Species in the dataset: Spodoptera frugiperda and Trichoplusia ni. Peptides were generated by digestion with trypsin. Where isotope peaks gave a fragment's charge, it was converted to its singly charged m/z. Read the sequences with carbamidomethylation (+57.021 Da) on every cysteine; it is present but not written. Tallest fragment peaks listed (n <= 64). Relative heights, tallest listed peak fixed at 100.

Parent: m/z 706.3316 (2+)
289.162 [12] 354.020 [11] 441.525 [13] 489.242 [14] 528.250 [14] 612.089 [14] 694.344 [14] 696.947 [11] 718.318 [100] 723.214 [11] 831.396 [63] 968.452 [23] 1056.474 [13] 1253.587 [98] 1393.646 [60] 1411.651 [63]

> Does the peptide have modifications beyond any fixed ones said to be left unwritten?
None.

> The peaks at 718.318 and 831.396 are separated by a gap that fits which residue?
A gap of 113.078 fits leucine or isoleucine (L/I), residue mass 113.084.

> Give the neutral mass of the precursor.
Take the m/z, subtract 1.00728, multiply what remains by 2, and you get 1410.649 Da.

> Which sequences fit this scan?
GTPTSHIGGDAENR (confidence 0.99)

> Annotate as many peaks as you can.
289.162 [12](y2) 354.020 [11](unknown) 441.525 [13](unknown) 489.242 [14](y4) 528.250 [14](y10²⁺) 612.089 [14](unknown) 694.344 [14](b7) 696.947 [11](unknown) 718.318 [100](y7) 723.214 [11](unknown) 831.396 [63](y8) 968.452 [23](y9) 1056.474 [13](unknown) 1253.587 [98](y12) 1393.646 [60](unknown) 1411.651 [63](parent)